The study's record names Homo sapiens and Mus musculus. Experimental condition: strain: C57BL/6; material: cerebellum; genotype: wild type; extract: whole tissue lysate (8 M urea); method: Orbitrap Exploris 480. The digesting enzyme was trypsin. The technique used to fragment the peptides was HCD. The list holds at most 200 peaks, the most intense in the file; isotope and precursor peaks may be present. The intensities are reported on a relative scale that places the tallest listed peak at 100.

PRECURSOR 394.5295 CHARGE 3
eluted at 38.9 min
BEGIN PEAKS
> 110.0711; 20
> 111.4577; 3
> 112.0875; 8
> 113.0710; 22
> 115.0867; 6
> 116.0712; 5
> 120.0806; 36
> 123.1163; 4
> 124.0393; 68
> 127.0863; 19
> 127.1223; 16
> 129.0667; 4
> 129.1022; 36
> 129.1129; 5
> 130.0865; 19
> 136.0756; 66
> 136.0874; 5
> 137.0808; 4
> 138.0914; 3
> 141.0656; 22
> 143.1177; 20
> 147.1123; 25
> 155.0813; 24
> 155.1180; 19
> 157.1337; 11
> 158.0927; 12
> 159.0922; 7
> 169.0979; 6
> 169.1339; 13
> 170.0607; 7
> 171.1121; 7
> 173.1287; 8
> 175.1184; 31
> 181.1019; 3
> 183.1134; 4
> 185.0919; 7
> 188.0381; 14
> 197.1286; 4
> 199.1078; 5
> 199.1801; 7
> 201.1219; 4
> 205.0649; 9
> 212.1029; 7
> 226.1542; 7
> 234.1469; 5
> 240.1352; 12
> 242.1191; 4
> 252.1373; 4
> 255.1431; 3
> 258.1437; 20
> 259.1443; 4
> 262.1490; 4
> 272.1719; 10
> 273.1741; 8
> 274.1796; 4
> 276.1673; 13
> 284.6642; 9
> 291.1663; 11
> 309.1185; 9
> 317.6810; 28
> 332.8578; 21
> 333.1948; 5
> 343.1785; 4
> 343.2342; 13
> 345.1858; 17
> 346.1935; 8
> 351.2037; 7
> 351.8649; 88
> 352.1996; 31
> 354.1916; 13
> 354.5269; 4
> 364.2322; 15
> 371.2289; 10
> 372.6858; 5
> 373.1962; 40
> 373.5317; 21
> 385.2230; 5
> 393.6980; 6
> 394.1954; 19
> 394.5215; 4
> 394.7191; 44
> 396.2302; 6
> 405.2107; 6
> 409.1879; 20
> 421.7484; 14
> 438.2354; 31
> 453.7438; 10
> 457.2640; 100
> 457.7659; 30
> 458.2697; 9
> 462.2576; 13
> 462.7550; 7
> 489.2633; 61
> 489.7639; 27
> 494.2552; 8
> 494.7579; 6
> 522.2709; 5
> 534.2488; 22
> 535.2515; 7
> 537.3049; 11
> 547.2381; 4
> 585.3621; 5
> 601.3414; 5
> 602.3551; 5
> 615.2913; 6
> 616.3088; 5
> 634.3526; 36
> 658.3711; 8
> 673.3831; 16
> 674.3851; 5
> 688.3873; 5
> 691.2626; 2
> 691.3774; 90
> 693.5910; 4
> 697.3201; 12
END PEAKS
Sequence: GM[+15.9949]ADRIISM[+15.9949]R
Certainty: fairly high
Other possibilities: -
Mods: oxidation on M2 and oxidation on M9
Theoretical neutral mass: 1180.5693 Da
Mass error: -2.2 ppm
Share of listed intensity explained: 27%
Cleavages seen: 7 of 9
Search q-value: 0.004
Organism: Mus musculus
Stretches of unproven order: G1-M2, S8-M9
Identified fragments:
y8-CH4SO^2	457.2640
y8^2	489.2633
p-CH4SO^3	373.1962
y1	175.1184
y8-CH4SO^2 iso1	457.7659
y8^2 iso1	489.7639
b2-CH4SO	141.0656
p-CH4SO^3 iso1	373.5317
y3	409.1879
y3-CH4SO	345.1858
y6-CH4SO^2	364.2322
y7-CH4SO^2	421.7484
y1-NH3	158.0927
y7^2	453.7438
y4-CH4SO	458.2697
b2	205.0649
imm. R-NH3	112.0875
b3-CH4SO	212.1029
y6^2	396.2302
y4	522.2709
imm. R	129.1129
b5	547.2381